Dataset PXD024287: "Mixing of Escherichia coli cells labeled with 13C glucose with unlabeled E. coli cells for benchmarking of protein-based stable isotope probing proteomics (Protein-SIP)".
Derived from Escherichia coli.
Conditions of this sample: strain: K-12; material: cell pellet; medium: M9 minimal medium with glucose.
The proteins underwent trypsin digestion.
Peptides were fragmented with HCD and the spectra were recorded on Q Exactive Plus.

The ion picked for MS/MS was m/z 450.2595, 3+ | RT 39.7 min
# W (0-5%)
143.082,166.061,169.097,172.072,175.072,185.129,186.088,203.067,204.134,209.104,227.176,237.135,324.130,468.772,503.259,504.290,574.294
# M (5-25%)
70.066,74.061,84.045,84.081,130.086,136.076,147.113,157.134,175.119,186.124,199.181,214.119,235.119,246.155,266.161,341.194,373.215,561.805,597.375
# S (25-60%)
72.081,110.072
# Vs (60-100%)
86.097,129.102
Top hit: LLDAHKGQLPTR 0.90
Formula: C59H101N19O17
Matched intensity: 49%
Annotation:
y1: 175.119
y3: 373.215
y8²⁺: 468.772
y9²⁺: 504.290
y10²⁺: 561.805
b2: 227.176
a2: 199.181
internal-DAH: 324.130
imm(P): 70.066
imm(T): 74.061
imm(Q-NH3): 84.045
imm(K-NH3): 84.081
imm(L/I): 86.097
imm(H): 110.072